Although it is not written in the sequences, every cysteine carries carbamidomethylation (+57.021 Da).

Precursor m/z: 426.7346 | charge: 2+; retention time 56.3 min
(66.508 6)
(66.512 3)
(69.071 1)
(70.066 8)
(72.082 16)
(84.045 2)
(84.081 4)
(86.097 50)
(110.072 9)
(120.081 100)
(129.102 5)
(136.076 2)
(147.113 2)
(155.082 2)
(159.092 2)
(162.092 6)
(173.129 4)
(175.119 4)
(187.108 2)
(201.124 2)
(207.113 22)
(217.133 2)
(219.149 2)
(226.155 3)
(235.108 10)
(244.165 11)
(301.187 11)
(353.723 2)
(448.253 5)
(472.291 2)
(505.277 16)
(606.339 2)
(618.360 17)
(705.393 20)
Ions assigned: 147.113 y1+ | 244.165 y2+ | 301.187 y3+ | 448.253 y4+ | 505.277 y5+ | 618.360 y6+ | 705.393 y7+ | 235.108 b2+ | 129.102 y1-H2O+ | 226.155 y2-H2O+ | 207.113 a2+ | 155.082 internal-GP | 173.129 internal-SI-CO | 201.124 internal-SI | 70.066 imm(P) | 84.081 imm(K-NH3) | 86.097 imm(L/I) | 120.081 imm(F)
Likeliest peptide: FSIGFGPK (0.99)
Chemical formula: C42H61N9O10
Calculated mass: 851.4541 Da
Precursor error: +0.6 ppm
Bond coverage: 7 of 7
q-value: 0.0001
Protein: Peptidase, M50A (S2P protease) subfamily (MXAN_2557, Q1D997)
Location: 49-56
Neutral mass: 851.455 Da
Order taken from the database: none

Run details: Species: Myxococcus xanthus DK 1622. Conditions of this sample: strain: DK1622 derivative. The peptides come from proteins digested with trypsin. The instrument used was Q Exactive.